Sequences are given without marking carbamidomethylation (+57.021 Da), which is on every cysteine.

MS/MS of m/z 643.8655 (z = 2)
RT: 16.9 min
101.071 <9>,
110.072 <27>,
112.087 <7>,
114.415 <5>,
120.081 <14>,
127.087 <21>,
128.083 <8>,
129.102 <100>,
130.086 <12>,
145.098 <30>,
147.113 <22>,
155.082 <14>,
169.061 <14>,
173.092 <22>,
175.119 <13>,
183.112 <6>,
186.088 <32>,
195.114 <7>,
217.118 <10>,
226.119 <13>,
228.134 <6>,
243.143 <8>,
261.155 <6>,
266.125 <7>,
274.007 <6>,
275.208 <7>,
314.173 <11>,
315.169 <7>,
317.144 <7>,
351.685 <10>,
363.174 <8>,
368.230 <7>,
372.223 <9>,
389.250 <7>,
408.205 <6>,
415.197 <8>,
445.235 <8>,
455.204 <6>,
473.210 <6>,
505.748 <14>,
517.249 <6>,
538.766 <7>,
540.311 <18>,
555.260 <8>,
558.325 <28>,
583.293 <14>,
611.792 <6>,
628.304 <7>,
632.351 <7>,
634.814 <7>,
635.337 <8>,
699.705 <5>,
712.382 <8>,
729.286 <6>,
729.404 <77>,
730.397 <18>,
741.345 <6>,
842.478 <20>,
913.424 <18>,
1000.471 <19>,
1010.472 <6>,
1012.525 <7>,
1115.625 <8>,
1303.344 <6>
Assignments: y1-H2O = 129.102; y6 = 729.404; a2 = 145.098; b6 = 558.325; y1 = 147.113; b2 = 173.092; b6-H2O = 540.311; b2-H2O = 155.082; y1-NH3 = 130.086; y3-NH3 = 372.223; y6-NH3 = 712.382; b5 = 445.235; b4 = 317.144; y2 = 275.208; y5 = 632.351; b10 = 1012.525; y3 = 389.250; internal-PGWN = 455.204
Leading candidate: TAGSKLPGWNKK
ID confidence: secure
Modified residues: none; Molecular formula: C58H95N17O16; Mass error: +1.7 ppm; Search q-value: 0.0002

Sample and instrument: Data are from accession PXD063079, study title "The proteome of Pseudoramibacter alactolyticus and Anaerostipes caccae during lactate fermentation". The study covers Anaerostipes caccae and Pseudoramibacter alactolyticus. Sample details: material: cells; time: mid-exponential phase. Proteolysis: trypsin. Fragment spectra were generated by HCD and measured on Q Exactive.